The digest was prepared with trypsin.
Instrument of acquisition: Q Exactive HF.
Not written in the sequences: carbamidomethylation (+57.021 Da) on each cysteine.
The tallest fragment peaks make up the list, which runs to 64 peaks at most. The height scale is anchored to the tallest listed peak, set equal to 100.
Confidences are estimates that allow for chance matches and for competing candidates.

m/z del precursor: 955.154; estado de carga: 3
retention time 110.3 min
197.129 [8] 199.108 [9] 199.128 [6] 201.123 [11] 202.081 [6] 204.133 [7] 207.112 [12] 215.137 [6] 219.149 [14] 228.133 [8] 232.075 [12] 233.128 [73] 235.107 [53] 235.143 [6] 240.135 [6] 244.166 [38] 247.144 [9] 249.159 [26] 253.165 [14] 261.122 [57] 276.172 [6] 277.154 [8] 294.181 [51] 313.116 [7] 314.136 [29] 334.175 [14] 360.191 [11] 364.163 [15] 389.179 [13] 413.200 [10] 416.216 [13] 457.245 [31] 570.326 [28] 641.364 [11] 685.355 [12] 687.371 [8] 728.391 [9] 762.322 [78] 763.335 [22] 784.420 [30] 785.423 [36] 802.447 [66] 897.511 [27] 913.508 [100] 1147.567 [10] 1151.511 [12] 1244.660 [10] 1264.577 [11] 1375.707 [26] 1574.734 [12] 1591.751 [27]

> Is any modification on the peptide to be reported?
No reportable modification.

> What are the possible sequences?
LRLEESGKPYVTDNSNYIVDLYFK (prob. 99%)

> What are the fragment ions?
294.181: y2
457.245: y3
570.326: y4
685.355: y5
784.420: y6
897.511: y7
1375.707: y11
1591.751: y13
641.364: b5
728.391: b6
785.423: b7
913.508: b8
687.371: b12 2+
1147.567: b20 2+
276.172: y2-H2O
277.154: y2-NH3
334.175: y5-H2O 2+
1574.734: y13-NH3
253.165: b2-NH3
201.123: int(VT)
202.081: int(NS)
233.128: int(PY-CO)
261.122: int(PY)
360.191: int(PYV)

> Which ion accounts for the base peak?
It is b8 at m/z 913.508: the first 8 residues (LRLEESGK), charge 1+.

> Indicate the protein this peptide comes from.
ribose-5-phosphate isomerase (LOC100792666, A0A0R0KPC8), residues 213 to 236 (shared; other genes: 1).